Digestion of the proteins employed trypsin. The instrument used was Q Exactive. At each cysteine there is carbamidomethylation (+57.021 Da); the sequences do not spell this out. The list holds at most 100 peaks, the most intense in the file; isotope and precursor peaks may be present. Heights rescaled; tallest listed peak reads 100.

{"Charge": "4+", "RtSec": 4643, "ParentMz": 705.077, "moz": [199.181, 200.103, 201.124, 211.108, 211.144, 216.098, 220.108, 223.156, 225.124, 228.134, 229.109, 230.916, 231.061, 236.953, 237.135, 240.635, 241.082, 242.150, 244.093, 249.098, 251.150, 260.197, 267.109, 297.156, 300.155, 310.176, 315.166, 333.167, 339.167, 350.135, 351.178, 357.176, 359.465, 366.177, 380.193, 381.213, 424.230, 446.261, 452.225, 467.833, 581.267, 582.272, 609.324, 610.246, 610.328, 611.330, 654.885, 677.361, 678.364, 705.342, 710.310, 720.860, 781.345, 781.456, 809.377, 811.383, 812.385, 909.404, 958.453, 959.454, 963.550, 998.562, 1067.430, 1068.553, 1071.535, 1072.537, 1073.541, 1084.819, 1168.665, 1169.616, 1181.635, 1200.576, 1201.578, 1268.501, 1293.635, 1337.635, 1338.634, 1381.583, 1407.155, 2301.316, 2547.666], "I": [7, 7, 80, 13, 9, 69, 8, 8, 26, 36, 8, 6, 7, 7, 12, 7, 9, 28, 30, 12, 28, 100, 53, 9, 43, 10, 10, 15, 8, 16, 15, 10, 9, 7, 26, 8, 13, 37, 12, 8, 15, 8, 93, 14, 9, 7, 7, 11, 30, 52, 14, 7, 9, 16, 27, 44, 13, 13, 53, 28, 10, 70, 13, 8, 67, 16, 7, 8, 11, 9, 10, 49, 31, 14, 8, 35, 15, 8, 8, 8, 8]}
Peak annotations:
  201.124 b2
  260.197 y2
  297.156 b3-H2O
  300.155 internal GEI
  315.166 b3
  350.135 internal FSD
  351.178 internal NVH
  366.177 internal VHE
  380.193 internal IHE
  446.261 y4
  452.225 internal TNVH
  609.324 y5
  610.328 y5 isotope
  611.330 y5 2nd isotope
  809.377 b7
  811.383 y7
  812.385 y7 isotope
  958.453 y8
  959.454 y8 isotope
  1071.535 y9
  1072.537 y9 isotope
  1073.541 y9 2nd isotope
  1200.576 y10
  1201.578 y10 isotope
  1337.635 y11
  1338.634 y11 isotope
Best match: VTNVHEEAQEDDIHELFSDYGEIK
Reliability: 0.90
Share of listed intensity explained: 50%
Backbone bonds with an ion: 11 of 23
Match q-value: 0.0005
Precursor neutral mass: 2816.279 Da
Peptide ends: one end was not made by the enzyme
Order taken from the database: V1-T2, V4-E7, A8-I13, S18-D19, G21-E22, I23-K24